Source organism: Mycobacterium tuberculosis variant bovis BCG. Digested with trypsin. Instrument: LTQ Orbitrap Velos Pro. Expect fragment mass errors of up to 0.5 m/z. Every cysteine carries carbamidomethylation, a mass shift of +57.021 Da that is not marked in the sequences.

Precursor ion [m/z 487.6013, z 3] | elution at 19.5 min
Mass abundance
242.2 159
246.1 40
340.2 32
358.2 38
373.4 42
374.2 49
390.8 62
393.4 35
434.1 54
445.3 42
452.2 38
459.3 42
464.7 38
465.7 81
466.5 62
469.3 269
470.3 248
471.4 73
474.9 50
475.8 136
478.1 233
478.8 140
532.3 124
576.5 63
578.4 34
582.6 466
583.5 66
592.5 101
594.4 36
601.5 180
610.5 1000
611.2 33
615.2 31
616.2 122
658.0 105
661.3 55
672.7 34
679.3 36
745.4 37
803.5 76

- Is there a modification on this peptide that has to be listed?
  Yes. To be listed: oxidation on M9.

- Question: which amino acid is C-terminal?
  Arginine, i.e. R.

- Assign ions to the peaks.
  246.1: y2, 374.2: y3, 445.3: y4, 532.3: y5, 679.3: y6, 390.8: y7²⁺, 610.5: y12²⁺, 242.2: b2, 594.4: b6, 465.7: b9²⁺, 661.3: y6-H2O, 601.5: y12-H2O²⁺

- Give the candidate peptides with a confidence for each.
  LKPGVVSTM(ox)SAQAR (confidence 0.99)

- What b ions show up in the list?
  b2, b6 and b9.

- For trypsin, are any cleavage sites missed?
  No missed cleavages.